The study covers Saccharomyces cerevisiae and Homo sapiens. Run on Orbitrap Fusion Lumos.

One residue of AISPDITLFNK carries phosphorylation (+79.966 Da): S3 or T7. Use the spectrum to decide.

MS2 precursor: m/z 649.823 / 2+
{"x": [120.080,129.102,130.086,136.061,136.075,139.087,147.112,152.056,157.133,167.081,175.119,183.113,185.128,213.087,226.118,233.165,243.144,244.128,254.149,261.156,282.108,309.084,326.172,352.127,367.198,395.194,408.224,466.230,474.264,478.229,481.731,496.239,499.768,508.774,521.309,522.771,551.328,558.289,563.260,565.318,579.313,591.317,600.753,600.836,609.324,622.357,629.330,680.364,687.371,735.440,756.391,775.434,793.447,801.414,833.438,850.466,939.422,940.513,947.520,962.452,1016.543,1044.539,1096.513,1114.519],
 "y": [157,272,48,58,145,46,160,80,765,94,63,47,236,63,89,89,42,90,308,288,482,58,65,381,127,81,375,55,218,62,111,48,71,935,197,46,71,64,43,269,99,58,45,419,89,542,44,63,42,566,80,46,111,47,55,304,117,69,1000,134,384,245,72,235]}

The site that agrees with y5+ at 622.357, y6+ at 735.440 and y8+ at 947.520 is S3 and not T7. The site is S3: AIS[Phospho]PDITLFNK.

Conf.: very strong, 99%
Peak labels: Imm-F 120.080, y1-H2O+ 129.102, y1-NH3+ 130.086, y1+ 147.112, a2+ 157.133, b2+ 185.128, PD internal 213.087, y2-H2O+ 243.144, y2-NH3+ 244.128, b3-H3PO4+ 254.149, y2+ 261.156, PDI internal 326.172, b3+ 352.127, y3+ 408.224, b5-H3PO4+ 466.230, y8++ 474.264, y9-H3PO4++ 508.774, y4+ 521.309, y10-H3PO4++ 565.318, b6-H3PO4+ 579.313, prec-H3PO4++ 600.836, y5+ 622.357, b7-H3PO4+ 680.364, PDITLF internal 687.371, y6+ 735.440, b8-H3PO4+ 793.447, y7-NH3+ 833.438, y7+ 850.466, b9-H3PO4+ 940.513, y8+ 947.520, y9-H3PO4+ 1016.543, y9-H2O+ 1096.513, y9+ 1114.519